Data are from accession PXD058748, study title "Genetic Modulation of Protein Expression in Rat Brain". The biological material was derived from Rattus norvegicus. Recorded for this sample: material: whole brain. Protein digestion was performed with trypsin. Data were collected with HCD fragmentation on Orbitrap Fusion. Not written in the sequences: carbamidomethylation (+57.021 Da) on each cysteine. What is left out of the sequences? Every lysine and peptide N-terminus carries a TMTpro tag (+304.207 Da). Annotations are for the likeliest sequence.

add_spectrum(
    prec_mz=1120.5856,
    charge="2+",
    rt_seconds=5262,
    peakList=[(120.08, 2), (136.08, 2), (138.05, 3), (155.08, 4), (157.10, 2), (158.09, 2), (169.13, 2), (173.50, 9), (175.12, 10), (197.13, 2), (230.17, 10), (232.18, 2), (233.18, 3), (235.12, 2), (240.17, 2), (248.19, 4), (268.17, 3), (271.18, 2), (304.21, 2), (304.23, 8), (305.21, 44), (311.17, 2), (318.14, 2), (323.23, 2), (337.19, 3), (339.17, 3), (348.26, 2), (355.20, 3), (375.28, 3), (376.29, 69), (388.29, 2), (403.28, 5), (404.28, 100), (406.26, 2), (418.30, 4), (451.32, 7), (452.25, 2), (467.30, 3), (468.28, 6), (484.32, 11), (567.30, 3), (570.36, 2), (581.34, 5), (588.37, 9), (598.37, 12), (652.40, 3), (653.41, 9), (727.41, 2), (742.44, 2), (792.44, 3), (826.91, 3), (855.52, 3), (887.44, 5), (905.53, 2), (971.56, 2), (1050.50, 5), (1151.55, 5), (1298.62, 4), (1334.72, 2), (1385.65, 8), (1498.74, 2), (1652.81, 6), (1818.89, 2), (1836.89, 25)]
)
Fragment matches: 175.12 y1+, 484.32 y4+, 598.37 y5+, 727.41 y6+, 887.44 y7+, 1050.50 y8+, 1151.55 y9+, 1298.62 y10+, 1385.65 y11+, 1498.74 y12+, 1652.81 y14+, 826.91 y14++, 1836.89 y16+, 404.28 b1+, 588.37 b3+, 742.44 b5+, 855.52 b6+, 158.09 y1-NH3+, 271.18 y2-NH3+, 467.30 y4-NH3+, 581.34 y5-NH3+, 1818.89 y16-H2O+, 570.36 b3-H2O+, 376.29 a1+, 155.08 PG internal, 169.13 PV-CO internal, 197.13 PV internal, 268.17 PGI internal, 311.17 NPV internal, 339.17 PSPG internal, 355.20 SPGI internal, 452.25 PSPGI internal, 120.08 imm F, 136.08 imm Y, 305.21 whole tag
ID: VPSPGISFTYCENPVLR [0.99]
PTMs: only the fixed ones
Precursor error: -2.9 ppm
Bonds covered: 12 of 16
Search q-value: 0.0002
Precursor neutral mass: 2239.157 Da
Order not shown by the fragments: P2-S3, P4-G5, P14-L16